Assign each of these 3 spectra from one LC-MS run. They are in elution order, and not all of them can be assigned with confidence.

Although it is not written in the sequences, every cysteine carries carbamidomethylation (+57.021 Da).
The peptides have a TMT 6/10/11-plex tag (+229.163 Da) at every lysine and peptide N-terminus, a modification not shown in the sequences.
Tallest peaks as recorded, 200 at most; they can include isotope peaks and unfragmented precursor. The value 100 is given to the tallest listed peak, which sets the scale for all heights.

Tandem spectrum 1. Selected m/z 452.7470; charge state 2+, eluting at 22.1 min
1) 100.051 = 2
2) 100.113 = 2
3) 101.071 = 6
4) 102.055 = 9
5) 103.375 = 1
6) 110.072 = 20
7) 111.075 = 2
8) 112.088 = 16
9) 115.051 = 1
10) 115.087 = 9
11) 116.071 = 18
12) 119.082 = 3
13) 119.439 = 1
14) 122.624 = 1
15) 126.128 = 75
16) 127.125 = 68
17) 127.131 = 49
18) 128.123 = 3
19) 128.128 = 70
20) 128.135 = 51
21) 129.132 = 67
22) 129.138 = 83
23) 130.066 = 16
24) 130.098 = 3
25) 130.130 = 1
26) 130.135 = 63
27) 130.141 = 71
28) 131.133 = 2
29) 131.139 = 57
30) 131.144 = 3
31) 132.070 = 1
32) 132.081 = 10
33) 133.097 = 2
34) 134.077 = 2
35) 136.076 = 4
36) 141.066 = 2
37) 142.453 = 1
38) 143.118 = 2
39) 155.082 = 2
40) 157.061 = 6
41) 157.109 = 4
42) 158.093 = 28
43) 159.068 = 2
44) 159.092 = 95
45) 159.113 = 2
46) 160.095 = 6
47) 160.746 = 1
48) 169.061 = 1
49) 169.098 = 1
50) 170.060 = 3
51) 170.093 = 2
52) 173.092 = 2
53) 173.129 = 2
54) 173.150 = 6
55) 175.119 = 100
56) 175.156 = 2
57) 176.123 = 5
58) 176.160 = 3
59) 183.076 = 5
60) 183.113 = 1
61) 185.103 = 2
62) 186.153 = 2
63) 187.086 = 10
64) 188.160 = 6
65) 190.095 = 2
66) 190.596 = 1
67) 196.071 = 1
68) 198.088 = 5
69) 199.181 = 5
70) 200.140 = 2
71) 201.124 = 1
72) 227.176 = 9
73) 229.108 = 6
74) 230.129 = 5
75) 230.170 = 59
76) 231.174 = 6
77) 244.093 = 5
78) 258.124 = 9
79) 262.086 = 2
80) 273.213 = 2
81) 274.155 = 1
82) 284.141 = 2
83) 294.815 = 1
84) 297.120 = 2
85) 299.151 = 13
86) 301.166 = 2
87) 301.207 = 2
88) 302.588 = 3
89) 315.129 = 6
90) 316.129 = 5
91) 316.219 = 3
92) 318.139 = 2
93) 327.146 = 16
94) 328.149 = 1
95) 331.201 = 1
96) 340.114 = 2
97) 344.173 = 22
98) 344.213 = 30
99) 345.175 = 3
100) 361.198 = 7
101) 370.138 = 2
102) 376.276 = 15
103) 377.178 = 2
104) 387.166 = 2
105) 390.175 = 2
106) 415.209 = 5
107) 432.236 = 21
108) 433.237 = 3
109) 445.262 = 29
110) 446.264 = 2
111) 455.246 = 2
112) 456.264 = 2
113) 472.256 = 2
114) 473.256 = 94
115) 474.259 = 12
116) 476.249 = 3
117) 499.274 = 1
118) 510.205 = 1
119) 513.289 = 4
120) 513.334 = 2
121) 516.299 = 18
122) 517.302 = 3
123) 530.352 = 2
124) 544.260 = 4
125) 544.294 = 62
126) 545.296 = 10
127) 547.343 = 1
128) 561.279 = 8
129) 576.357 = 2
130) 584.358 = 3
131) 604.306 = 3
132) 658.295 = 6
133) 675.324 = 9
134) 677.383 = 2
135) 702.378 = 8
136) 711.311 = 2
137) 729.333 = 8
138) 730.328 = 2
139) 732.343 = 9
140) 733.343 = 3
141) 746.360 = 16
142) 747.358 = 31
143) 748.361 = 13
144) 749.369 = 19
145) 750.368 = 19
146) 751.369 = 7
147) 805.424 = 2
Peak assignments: -
Match: unknown

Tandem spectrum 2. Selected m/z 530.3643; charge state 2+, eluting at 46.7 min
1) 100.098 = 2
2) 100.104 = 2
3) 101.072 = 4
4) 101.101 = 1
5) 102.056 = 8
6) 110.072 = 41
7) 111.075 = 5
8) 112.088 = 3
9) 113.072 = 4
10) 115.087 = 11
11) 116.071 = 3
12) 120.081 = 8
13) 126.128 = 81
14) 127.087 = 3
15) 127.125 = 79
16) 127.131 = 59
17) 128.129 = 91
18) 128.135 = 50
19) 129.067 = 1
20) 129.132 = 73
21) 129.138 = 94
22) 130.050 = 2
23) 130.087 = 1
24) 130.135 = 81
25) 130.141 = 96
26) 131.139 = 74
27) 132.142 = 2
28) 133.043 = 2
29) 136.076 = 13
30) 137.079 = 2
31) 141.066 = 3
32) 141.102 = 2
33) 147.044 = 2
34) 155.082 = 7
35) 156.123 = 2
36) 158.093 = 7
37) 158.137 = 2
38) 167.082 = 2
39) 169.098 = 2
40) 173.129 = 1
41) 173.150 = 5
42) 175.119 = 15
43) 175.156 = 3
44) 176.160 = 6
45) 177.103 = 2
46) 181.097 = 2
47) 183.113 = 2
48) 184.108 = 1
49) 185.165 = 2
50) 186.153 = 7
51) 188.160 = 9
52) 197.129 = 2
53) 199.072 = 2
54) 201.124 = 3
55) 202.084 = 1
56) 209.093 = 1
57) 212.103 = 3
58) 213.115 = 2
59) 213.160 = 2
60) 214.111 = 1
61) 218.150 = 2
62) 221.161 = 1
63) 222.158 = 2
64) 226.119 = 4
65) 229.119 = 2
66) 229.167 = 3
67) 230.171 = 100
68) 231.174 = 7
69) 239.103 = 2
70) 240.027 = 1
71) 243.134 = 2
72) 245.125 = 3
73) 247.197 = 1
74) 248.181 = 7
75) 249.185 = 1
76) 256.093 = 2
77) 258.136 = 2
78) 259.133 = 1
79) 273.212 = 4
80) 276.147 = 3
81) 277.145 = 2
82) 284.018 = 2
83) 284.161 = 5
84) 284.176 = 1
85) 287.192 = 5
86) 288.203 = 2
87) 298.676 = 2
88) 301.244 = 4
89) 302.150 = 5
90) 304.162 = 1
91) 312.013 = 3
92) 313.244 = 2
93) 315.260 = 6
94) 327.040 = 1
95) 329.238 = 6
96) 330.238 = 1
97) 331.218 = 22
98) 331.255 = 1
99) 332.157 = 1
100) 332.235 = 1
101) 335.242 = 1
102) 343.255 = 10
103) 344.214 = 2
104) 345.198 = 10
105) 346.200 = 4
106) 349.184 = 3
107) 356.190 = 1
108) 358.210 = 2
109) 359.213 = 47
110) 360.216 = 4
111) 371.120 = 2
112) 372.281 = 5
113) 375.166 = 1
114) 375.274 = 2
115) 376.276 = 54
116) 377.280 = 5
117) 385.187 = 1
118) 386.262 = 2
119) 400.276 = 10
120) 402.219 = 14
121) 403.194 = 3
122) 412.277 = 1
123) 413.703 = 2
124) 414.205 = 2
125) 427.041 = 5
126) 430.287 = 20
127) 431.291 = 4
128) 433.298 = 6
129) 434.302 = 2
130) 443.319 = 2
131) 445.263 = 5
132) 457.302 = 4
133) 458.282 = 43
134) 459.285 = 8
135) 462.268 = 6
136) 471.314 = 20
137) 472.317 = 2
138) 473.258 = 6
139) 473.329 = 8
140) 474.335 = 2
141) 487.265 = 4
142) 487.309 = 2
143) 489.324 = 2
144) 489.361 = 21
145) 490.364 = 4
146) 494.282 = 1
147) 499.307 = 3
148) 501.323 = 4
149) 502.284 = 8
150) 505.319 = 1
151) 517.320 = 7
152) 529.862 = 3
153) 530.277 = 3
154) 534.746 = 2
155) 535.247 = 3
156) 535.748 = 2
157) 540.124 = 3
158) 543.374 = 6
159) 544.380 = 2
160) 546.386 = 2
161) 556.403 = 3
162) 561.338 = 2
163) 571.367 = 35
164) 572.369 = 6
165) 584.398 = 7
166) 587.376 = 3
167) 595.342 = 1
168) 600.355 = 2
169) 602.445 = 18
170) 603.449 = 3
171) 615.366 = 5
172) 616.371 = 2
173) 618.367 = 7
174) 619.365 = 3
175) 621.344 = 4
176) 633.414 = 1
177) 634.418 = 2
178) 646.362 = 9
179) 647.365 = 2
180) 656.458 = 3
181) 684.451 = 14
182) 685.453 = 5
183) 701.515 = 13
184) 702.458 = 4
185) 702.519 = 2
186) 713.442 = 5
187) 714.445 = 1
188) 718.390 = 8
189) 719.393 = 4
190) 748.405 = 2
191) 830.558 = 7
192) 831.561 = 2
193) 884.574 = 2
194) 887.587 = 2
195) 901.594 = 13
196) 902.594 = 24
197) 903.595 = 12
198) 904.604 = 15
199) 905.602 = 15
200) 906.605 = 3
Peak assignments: -
Match: none found

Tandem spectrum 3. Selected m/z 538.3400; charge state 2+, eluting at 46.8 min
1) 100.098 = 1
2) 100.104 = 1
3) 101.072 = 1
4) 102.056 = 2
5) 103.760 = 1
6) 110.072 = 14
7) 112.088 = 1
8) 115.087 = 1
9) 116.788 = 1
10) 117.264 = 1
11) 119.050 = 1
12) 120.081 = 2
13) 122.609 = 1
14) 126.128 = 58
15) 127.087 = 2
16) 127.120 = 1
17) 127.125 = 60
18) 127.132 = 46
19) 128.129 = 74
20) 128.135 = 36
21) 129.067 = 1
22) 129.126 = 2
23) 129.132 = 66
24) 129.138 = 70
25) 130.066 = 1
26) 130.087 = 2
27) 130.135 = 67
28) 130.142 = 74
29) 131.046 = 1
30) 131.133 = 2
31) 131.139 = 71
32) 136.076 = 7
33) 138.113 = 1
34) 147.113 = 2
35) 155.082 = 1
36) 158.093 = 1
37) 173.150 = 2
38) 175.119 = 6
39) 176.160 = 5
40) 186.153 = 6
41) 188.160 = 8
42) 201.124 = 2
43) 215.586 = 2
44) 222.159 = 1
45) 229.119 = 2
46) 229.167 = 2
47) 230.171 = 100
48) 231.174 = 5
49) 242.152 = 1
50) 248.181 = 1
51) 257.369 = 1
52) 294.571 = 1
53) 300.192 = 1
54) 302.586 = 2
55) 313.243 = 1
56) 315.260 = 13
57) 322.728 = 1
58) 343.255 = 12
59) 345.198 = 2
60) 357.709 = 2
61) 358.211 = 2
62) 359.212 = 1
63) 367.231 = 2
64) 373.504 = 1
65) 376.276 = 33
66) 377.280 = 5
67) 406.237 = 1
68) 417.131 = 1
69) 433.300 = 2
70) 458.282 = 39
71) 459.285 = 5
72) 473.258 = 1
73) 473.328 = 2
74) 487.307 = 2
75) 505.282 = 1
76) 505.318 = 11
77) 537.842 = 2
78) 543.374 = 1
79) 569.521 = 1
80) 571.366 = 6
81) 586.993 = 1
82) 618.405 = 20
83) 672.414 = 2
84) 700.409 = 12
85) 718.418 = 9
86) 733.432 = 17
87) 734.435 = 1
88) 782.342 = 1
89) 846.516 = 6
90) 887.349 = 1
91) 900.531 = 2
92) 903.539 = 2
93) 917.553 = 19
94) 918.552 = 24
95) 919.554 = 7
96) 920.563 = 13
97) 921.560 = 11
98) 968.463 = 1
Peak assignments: -
Match: unidentified

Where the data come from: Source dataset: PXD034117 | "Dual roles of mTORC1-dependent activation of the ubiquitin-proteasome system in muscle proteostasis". Organism of origin: Mus musculus. Experimental condition: material: skeletal muscle. Proteolysis was carried out with trypsin. Data were collected on Q Exactive HF.